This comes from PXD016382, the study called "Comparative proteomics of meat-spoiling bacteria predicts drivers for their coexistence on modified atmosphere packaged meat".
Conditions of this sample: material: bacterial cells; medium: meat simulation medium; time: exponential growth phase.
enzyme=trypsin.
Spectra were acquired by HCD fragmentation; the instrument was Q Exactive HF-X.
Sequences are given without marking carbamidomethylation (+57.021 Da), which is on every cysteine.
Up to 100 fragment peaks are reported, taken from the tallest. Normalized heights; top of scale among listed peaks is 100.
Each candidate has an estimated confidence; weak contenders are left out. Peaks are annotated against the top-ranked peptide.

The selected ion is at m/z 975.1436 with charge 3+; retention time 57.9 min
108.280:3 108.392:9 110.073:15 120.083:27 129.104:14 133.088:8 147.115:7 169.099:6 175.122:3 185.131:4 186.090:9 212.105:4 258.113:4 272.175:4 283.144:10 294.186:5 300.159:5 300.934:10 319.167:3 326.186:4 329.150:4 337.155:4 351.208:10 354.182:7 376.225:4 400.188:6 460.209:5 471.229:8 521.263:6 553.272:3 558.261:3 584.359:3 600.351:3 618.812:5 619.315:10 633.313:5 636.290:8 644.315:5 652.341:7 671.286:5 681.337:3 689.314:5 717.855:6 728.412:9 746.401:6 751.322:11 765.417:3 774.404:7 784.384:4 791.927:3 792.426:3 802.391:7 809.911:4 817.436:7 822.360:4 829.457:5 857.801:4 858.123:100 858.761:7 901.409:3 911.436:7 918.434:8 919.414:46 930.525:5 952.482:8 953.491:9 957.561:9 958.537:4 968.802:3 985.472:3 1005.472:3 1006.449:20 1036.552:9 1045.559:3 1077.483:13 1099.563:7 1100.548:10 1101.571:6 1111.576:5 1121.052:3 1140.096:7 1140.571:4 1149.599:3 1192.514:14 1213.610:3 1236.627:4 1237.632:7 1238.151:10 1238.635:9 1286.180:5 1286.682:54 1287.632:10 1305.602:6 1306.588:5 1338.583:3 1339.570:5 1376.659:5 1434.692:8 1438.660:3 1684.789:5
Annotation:
| m/z | ion |
|---|---|
| 120.083 | imm. F |
| 129.104 | y(1)-H2O |
| 147.115 | y(1) |
| 258.113 | b(3) |
| 300.159 | internal-ALD |
| 319.167 | y(3) |
| 329.150 | b(4) |
| 400.188 | b(5) |
| 460.209 | y(9)++ |
| 471.229 | b(6) |
| 521.263 | y(5) |
| 558.261 | b(7) |
| 636.290 | y(6) |
| 644.315 | b(13)++ |
| 671.286 | b(8)-H2O |
| 717.855 | b(14)++ |
| 751.322 | y(7) |
| 774.404 | b(15)++ |
| 784.384 | b(9)-H2O |
| 802.391 | b(9) |
| 809.911 | b(16)++ |
| 822.360 | y(8) |
| 901.409 | y(9)-H2O |
| 919.414 | y(9) |
| 1006.449 | y(10) |
| 1077.483 | y(11) |
| 1192.514 | y(12) |
| 1287.632 | b(13) |
| 1305.602 | y(13) |
| 1376.659 | y(14) |
| 1434.692 | b(14) |
Suggested sequence: GAEAAASMIKPEMFIALDASPAN(+0.98)DTTGDK
Chance of being right: 99%
Other candidates: none in contention
Mods: deamidation on N23
Precursor neutral mass: 2922.409 Da
Stretches of unproven order: G1-E3, M8-I9, K10-M13, G27-D28